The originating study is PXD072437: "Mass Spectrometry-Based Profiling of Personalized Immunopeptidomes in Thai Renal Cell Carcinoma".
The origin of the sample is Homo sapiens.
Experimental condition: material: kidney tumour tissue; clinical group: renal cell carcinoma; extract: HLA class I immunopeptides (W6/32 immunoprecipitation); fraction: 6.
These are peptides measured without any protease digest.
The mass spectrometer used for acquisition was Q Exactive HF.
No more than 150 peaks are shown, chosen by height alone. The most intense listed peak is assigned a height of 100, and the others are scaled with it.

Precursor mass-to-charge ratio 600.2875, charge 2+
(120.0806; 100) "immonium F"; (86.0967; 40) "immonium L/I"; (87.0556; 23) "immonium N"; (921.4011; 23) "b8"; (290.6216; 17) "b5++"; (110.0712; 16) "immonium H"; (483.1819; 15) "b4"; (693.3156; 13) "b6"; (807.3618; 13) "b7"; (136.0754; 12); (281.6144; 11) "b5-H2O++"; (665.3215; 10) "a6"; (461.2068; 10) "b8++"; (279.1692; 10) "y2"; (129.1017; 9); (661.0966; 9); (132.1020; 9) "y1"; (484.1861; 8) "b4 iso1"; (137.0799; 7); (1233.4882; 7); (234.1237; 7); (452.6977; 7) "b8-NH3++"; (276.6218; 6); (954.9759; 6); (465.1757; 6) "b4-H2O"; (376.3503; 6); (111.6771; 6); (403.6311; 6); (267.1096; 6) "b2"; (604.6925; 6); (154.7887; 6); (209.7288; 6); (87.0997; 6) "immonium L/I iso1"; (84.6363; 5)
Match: HEESPLNNFL 99%
Elemental formula: C53H78N14O18
Precursor error: -1.2 ppm
Backbone bonds with an ion: 7 of 9
Source protein: GDP-fucose protein O-fucosyltransferase 4 (FUT11, Q495W5)
Species: Homo sapiens
Stretches of unproven order: H1-E2, E3-S4